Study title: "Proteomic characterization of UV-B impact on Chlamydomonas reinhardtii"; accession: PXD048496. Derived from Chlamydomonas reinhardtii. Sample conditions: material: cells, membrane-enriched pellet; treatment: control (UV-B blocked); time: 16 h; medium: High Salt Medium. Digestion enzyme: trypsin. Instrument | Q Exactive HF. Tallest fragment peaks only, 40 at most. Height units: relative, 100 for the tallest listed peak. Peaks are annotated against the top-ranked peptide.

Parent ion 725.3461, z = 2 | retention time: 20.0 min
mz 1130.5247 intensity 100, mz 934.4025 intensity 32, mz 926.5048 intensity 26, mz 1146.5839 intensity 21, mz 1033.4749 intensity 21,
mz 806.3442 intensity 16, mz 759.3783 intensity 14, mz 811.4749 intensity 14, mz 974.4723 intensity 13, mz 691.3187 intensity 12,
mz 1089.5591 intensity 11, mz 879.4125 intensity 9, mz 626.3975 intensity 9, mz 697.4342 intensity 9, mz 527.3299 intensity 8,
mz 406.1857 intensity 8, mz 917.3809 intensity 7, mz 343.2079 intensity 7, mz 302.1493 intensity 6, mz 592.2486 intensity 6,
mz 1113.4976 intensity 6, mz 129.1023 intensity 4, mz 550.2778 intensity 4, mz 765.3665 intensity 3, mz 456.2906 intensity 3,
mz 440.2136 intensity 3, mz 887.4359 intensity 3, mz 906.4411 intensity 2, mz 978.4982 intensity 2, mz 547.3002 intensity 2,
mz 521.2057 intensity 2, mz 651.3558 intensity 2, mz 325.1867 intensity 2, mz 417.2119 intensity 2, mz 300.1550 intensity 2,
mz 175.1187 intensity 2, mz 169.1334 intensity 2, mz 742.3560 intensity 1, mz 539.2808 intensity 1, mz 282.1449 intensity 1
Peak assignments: 175.1187 (y1 +R); 406.1857 (y3 +AC[Carbamidomethyl]); 592.2486 (y5 +AD); 691.3187 (y6 +V); 806.3442 (y7 +D); 934.4025 (y8 +Q); 1033.4749 (y9 +V); 1130.5247 (y10 +P); 417.2119 (b3 +[Formyl]-YKP); 917.3809 (y8-NH3); 1113.4976 (y10-NH3); 302.1493 (b2-H2O); 325.1867 (int(PVQ)); 440.2136 (int(PVQD)); 539.2808 (int(PVQDV))
Rank 1: [Formyl]-YKPVQDVADAC[Carbamidomethyl]R (0.85)
Formula: C61H96N18O21S | Calculated mass: 1448.6718 Da | Error: +4.0 ppm | Explained intensity: 56% | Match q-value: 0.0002 | Residues whose order the peaks leave open: Y1-K2, A8-D9, A10-C11